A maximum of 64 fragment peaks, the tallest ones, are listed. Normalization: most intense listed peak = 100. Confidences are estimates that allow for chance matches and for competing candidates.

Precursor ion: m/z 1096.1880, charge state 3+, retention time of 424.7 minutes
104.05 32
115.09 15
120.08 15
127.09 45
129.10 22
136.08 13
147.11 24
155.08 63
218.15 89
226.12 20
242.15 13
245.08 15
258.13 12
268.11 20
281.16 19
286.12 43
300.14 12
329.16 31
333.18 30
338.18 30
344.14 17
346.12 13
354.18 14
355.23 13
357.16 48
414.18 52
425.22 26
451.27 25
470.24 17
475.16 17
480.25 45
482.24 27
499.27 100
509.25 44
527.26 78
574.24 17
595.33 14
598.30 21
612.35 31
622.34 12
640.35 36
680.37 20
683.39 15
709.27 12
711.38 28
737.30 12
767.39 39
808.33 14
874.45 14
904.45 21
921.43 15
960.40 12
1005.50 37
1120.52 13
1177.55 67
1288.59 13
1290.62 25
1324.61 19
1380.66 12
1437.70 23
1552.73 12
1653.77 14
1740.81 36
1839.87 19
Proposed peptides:
1. GPMAGILAYTEDEVVSTDFLGDTHSSIFDAK, firm
Mass error: +1.0 ppm; Cleavages seen: 24 of 30; Neutral mass: 3285.542 Da; Residues the ladder does not order: G1-P2, T10-V14, S26-I27
Peak identities: y1+ at 147.11, y2+ at 218.15, y3+ at 333.18, y4+ at 480.25, y6+ at 680.37, y7+ at 767.39, y8+ at 904.45, y9+ at 1005.50, y10+ at 1120.52, y11+ at 1177.55, y12+ at 1290.62, y13+ at 1437.70, y14+ at 1552.73, y15+ at 1653.77, y16+ at 1740.81, y17+ at 1839.87, y23++ at 1288.59, y25++ at 1380.66, b2+ at 155.08, b3+ at 286.12, b4+ at 357.16, b5+ at 414.18, b6+ at 527.26, b7+ at 640.35, b8+ at 711.38, b9+ at 874.45, y1-H2O+ at 129.10, b3-H2O+ at 268.11, b6-H2O+ at 509.25, b7-H2O+ at 622.34, a2+ at 127.09, a3+ at 258.13, a4+ at 329.16, a6+ at 499.27, a7+ at 612.35, a8+ at 683.39, internal AGI at 242.15, internal ED at 245.08, internal PMA at 300.14, internal DEV at 344.14, internal TED at 346.12, internal AGIL at 355.23, internal PMAGI at 470.24, internal TEDE at 475.16, imm. M at 104.05, imm. F at 120.08, imm. Y at 136.08

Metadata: Taxon: Homo sapiens. Protease for the digest: trypsin. Fragment ions were generated by HCD.